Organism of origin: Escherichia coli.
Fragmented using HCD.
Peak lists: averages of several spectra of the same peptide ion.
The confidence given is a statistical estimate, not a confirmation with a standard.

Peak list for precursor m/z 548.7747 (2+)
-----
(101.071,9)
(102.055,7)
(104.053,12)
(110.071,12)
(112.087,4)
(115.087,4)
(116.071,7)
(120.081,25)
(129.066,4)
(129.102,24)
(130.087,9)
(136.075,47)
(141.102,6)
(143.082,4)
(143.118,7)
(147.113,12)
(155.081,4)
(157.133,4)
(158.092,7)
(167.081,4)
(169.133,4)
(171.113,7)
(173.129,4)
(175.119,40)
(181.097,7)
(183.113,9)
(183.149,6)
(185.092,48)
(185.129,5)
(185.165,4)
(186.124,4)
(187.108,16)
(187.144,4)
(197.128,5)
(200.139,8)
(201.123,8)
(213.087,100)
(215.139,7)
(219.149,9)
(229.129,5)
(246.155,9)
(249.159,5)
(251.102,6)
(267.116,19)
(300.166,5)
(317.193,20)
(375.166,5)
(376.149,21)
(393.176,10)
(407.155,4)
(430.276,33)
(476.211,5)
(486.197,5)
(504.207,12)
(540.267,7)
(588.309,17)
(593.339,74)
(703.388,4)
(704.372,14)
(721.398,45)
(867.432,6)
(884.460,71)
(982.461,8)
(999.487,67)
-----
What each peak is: 175.12: y1; 246.16: y2; 317.19: y3; 430.28: y4; 593.34: y5; 721.40: y6; 884.46: y7; 999.49: y8; 213.09: b2; 376.15: b3; 504.21: b4; 158.09: y1-NH3; 229.13: y2-NH3; 300.17: y3-NH3; 704.37: y6-NH3; 867.43: y7-NH3; 982.46: y8-NH3; 486.20: b4-H2O; 185.09: a2; 476.21: a4; 115.09: int AA-CO; 143.08: int AA; 157.13: int LA-CO; 185.13: int LA; 407.16: int DYQ; 101.07: immonium Q; 112.09: immonium R-NH3; 136.08: immonium Y
Likeliest peptide: PDYQYLAAR (high, 99%)
Modified residues: none; Bonds covered: 8 of 8; Protein match: Ribonucleoside-diphosphate reductase 1 subunit alpha (nrdA, P00452); Order not fixed by the main ion series: none